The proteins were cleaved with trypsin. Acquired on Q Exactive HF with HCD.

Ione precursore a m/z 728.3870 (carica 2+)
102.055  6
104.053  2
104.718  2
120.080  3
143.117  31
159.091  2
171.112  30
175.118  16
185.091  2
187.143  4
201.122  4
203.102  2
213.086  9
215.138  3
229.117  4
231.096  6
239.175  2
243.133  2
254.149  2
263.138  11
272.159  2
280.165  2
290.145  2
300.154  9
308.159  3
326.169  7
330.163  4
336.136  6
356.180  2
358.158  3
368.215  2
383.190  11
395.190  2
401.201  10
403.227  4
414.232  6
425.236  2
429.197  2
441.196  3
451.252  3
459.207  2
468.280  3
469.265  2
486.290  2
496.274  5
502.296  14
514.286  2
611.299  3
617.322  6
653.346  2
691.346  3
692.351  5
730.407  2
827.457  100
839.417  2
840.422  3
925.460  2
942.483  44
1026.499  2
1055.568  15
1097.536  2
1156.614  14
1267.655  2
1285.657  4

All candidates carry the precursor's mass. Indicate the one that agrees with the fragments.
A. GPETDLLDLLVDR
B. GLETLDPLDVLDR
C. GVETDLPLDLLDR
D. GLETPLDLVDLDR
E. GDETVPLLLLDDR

B

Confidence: 99%
Annotated peaks:
102.055 E immonium
143.117 a2
171.112 b2
175.118 y1
185.091 int(DP-CO)
187.143 int(TL-CO)
201.122 int(LD-CO)
203.102 int(ET-CO)
213.086 int(DP)
215.138 int(TL)
229.117 int(LD)
231.096 int(ET)
243.133 int(LE)
272.159 a3
290.145 y2
300.154 b3
326.169 int(LDP)
330.163 int(TLD)
383.190 b4-H2O
401.201 b4
403.227 y3
414.232 y7 2+
425.236 int(PLDV)
441.196 int(DPLD)
459.207 int(ETLD)
486.290 a5
496.274 b5-H2O
502.296 y4
514.286 b5
611.299 b6-H2O
617.322 y5
653.346 int(PLDVLD)
730.407 y6
827.457 y7
925.460 y8-NH3
942.483 y8
1055.568 y9
1156.614 y10
1267.655 y11-H2O
1285.657 y11